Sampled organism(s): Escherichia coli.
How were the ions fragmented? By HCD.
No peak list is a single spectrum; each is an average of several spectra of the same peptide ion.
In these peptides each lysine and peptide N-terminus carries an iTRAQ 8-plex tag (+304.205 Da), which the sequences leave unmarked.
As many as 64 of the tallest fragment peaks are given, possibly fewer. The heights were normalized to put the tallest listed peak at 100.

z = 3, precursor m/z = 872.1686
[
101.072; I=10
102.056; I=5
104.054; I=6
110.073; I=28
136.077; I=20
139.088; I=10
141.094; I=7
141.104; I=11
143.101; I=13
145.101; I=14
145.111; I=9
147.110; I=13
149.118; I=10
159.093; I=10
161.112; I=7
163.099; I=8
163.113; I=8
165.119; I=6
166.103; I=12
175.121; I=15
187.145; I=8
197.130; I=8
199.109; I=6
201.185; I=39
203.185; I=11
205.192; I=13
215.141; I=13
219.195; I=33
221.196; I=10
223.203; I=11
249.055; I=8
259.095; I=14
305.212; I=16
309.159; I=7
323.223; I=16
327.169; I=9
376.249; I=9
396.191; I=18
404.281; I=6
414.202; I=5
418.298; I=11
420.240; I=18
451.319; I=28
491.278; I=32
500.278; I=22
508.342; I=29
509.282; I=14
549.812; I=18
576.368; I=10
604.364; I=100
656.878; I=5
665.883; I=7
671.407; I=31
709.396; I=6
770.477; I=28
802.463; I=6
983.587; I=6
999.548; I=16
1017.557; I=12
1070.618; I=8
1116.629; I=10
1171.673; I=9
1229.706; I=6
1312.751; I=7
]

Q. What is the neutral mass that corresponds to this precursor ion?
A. 2613.484 Da = 3 × (m/z − 1.00728).

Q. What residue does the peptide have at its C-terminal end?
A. Lysine, K.

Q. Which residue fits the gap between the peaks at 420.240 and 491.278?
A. Gap: 71.038 | Match: alanine (A) | Residue mass: 71.037

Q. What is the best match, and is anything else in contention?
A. DAIPTQSVLTITSNVVYGK - 99%

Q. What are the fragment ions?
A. y(1) +K (451.319); y(2) +G (508.342); y(3) +Y (671.407); y(4) +V (770.477); y(6) +NV (983.587); y(7) +S (1070.618); y(8) +T (1171.673); b(1) +D (420.240); b(2) +A (491.278); b(3) +I (604.364); b(5) +PT (802.463); b(7) +QS (1017.557); b(8) +V (1116.629); b(9) +L (1229.706); b(7)-H2O (999.548); b(10)-H2O (1312.751); a(3) (576.368); int LT-CO (187.145); int LT-H2O (197.130); int PT (199.109); int LT (215.141); int PTQ-H2O (309.159); int PTQ (327.169); int PTQS (414.202); Q immonium (101.072); Y immonium (136.077); cleaved tag (305.212)

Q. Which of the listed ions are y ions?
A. y1, y2, y3, y4, y6, y7 and y8.

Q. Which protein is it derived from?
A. Formate acetyltransferase 1 (pflB, P09373), residues 597 to 615.